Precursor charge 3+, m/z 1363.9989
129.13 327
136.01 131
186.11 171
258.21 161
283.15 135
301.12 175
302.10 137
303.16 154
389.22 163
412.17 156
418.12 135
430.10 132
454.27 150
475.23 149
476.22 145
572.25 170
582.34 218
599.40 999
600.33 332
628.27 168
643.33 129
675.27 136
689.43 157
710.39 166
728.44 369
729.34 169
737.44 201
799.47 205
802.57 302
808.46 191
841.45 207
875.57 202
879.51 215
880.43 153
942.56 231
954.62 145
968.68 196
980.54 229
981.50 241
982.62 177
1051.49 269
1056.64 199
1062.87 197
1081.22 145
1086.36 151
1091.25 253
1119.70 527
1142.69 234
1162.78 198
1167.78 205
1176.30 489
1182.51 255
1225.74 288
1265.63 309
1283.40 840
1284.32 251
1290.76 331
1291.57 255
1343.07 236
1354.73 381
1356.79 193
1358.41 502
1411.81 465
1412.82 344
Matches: no confident match

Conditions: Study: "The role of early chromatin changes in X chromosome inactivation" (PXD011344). The analysed material came from Mus musculus. Recorded for this sample: strain: TX1072 female embryonic stem cell line or derived clone; material: embryonic stem cell nuclear extract; extract: anti-FLAG immunoprecipitation, on-bead digest. The sample was digested using trypsin. Peptides were fragmented with HCD and the spectra were recorded on Orbitrap Fusion. MS2 resolution: low (0.5 m/z tolerance).